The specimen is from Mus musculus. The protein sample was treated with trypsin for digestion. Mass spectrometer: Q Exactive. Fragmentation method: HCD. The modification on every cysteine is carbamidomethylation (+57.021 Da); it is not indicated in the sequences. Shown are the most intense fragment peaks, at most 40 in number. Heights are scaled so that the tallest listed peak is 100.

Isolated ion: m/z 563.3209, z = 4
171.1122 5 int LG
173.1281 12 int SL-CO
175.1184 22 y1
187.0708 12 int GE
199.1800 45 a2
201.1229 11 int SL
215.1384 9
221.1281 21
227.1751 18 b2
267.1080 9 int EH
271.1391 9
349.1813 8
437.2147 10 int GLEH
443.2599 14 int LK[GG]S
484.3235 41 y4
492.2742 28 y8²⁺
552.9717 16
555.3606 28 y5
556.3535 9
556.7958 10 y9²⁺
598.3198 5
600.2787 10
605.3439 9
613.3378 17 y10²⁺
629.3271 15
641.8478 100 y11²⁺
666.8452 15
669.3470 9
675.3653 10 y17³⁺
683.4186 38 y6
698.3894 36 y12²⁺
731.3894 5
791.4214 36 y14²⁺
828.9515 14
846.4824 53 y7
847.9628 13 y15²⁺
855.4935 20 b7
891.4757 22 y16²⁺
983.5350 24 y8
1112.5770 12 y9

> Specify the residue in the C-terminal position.
Arginine, written R.

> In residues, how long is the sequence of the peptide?
Number of residues: 19.

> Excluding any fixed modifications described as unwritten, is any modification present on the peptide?
Yes, list a diglycine remnant of ubiquitin on K3.

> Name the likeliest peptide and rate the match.
ILK[GG]SLGELGLEHYQAPLVR, 0.99

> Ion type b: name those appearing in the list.
b2 and b7.

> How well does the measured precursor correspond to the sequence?
The computed m/z is 563.3206; the error is therefore +0.6 ppm.

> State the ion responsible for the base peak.
At m/z 641.8478 the ion is y11²⁺, which denotes the last 11 residues (GLEHYQAPLVR), charge 2+.